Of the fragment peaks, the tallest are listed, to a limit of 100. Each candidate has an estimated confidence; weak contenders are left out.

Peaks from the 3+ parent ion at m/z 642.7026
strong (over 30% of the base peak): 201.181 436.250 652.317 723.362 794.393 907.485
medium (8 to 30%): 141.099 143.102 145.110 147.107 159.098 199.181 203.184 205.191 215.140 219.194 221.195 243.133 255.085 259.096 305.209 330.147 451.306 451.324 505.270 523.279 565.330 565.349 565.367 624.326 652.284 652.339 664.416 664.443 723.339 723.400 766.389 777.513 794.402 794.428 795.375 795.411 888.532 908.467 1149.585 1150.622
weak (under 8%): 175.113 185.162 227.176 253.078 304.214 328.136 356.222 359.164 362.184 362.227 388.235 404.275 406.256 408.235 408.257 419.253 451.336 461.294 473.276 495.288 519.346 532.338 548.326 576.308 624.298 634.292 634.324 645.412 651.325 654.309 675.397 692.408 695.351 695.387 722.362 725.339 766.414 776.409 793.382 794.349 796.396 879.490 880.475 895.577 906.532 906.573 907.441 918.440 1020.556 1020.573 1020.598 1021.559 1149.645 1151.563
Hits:
1. (+304.21)-MSEAAILEIVNK(+304.21) [near certain]
Modified residues: an iTRAQ 8-plex tag on the N-terminus and an iTRAQ 8-plex tag on K12
Molecular formula: C71[13C]14H148N20[15N]2O25S
Matched intensity: 30%
Bond coverage: 11 of 11
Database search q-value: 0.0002
Order not shown by the fragments: none
Interpreted peaks: 408.257 [a1], 436.250 [b1], 451.324 [y1], 495.288 [a2], 505.270 [b2-H2O], 523.279 [b2], 548.326 [y2-NH3], 565.367 [y2], 624.326 [a3], 634.324 [b3-H2O], 652.317 [b3], 664.416 [y3], 723.362 [b4], 777.513 [y4], 794.402 [b5], 879.490 [a6], 888.532 [y5-H2O], 906.573 [y5], 907.485 [b6], 1020.573 [b7]

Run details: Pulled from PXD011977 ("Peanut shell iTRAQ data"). The material is from Arachis hypogaea. For digestion, trypsin was used. Measured on TripleTOF 5600.